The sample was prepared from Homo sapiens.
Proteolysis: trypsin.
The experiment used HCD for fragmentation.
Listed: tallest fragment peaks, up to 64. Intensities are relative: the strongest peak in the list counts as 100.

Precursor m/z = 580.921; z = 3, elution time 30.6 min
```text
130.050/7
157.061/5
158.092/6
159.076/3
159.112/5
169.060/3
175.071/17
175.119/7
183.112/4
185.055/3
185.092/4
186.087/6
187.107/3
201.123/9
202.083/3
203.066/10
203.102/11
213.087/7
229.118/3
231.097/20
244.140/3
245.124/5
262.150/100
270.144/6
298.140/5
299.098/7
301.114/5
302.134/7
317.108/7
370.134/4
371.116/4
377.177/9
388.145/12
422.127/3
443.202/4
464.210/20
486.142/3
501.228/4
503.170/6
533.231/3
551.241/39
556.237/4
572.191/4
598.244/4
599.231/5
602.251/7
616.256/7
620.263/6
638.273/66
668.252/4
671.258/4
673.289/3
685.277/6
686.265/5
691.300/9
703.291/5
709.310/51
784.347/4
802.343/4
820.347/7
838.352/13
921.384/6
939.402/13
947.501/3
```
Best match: DSNADLSVTEASSSDSR (high)
PTMs: none | Theoretical neutral mass: 1739.7446 Da | Bonds covered: 15 of 16 | From protein: Zinc finger and BTB domain-containing protein 46 (ZBTB46, Q86UZ6) | Protein positions: 311-327 | Species: Homo sapiens
Explained peaks: {"175.12": "y1", "262.15": "y2", "377.18": "y3", "464.21": "y4", "551.24": "y5", "638.27": "y6", "709.31": "y7", "838.35": "y8", "939.40": "y9", "203.07": "b2", "317.11": "b3", "388.15": "b4", "503.17": "b5", "616.26": "b6", "703.29": "b7", "158.09": "y1-NH3", "244.14": "y2-H2O", "245.12": "y2-NH3", "533.23": "y5-H2O", "620.26": "y6-H2O", "691.30": "y7-H2O", "820.35": "y8-H2O", "921.38": "y9-H2O", "185.06": "b2-H2O", "299.10": "b3-H2O", "370.13": "b4-H2O", "371.12": "b4-NH3", "486.14": "b5-NH3", "598.24": "b6-H2O", "599.23": "b6-NH3", "685.28": "b7-H2O", "686.27": "b7-NH3", "784.35": "b8-H2O", "175.07": "a2", "159.08": "int(AS)", "159.11": "int(SV-CO)", "183.11": "int(LS-H2O)", "186.09": "int(NA)", "187.11": "int(SV)", "201.12": "int(LS)", "202.08": "int(SN)", "203.10": "int(TE-CO)", "213.09": "int(TE-H2O)", "229.12": "int(DL)", "231.10": "int(TE)", "301.11": "int(NAD)", "302.13": "int(TEA)"}